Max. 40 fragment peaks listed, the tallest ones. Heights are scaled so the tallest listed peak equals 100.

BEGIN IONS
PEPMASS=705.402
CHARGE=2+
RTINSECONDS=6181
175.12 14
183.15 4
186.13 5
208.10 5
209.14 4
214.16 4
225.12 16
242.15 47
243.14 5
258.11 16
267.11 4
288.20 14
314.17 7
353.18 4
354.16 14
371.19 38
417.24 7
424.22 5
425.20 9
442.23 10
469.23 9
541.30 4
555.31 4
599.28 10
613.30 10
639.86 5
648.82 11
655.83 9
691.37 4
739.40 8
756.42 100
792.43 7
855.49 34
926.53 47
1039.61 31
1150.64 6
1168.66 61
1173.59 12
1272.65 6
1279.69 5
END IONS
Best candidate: IQELAVPLEEIR, confident, 99%
Cleavages seen: 7 of 11
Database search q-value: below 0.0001
Source protein: Ser/Thr protein phosphatase/nucleotidase, putative (SPO2904, Q5LPE4)
Protein positions: 312-323
Protein's organism: Ruegeria pomeroyi
Order taken from the database: I1-Q2, P7-E9, I11-R12
Ions assigned:
288.20,y(2) +IR
417.24,y(3) +E
756.42,y(6) +PLE
855.49,y(7) +V
926.53,y(8) +A
1039.61,y(9) +L
1168.66,y(10) +E
242.15,b(2) +IQ
371.19,b(3) +E
555.31,b(5) +LA
739.40,y(6)-NH3
1150.64,y(10)-H2O
1279.69,y(11)-NH3
639.86,y(11)-H2O^2
225.12,b(2)-NH3
353.18,b(3)-H2O
354.16,b(3)-NH3
258.11,int QE
314.17,int ELA
442.23,int QELA
469.23,int PLEE

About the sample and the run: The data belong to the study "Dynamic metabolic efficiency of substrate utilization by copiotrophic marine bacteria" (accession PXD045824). Species listed for the study: Alteromonas macleodii and Ruegeria pomeroyi DSS-3. Conditions of this sample: strain: DSS-3; material: cells; medium: acetate. Proteins were proteolysed with trypsin. MS instrument: Orbitrap Fusion.